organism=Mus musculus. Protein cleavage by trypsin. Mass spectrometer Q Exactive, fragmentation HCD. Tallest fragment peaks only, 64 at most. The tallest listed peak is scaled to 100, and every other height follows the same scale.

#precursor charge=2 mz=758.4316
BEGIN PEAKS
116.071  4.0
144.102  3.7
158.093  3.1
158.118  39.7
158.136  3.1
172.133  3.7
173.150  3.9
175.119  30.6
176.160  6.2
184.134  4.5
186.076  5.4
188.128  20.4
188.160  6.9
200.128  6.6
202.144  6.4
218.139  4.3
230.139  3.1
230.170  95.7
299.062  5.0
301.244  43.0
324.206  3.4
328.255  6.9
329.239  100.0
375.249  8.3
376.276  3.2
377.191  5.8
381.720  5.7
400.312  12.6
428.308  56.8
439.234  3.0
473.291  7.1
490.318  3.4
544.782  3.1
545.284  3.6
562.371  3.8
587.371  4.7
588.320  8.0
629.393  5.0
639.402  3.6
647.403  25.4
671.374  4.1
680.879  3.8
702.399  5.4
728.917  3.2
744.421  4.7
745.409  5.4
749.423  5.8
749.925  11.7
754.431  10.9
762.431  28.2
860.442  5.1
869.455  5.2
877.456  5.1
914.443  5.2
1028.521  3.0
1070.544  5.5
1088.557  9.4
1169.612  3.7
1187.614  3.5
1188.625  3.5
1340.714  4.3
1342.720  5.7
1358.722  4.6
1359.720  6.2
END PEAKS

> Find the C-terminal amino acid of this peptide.
Arginine (R).

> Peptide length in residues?
The peptide has 9 residues.

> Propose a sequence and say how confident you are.
[+229.1629]-VVPNN[+0.9840]DK[+229.1629]DR 0.99

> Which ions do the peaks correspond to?
158.093 is y1-NH3, 175.119 is y1, 230.170 is tag ion, 301.244 is a1, 329.239 is b1, 381.720 is y4++, 400.312 is a2, 428.308 is b2, 439.234 is y5++, 473.291 is internal DK[+229.1629], 544.782 is y7++, 545.284 is y7++ iso1, 588.320 is internal N[+0.9840]DK[+229.1629], 629.393 is y3-H2O, 639.402 is b4, 647.403 is y3, 671.374 is b8++, 744.421 is y4-H2O, 745.409 is y4-NH3, 749.423 is parent-H2O++, 749.925 is parent-NH3++, 754.431 is b5, 762.431 is y4, 869.455 is b6, 877.456 is y5, 914.443 is internal PNN[+0.9840]DK[+229.1629]D, 1070.544 is y7-H2O, 1088.557 is y7, 1169.612 is y8-H2O, 1187.614 is y8, 1188.625 is y8 iso1

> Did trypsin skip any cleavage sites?
1, located after K7.

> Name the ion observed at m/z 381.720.
What appears at m/z 381.720 is y4++, namely the last 4 residues (DKDR), charge 2+.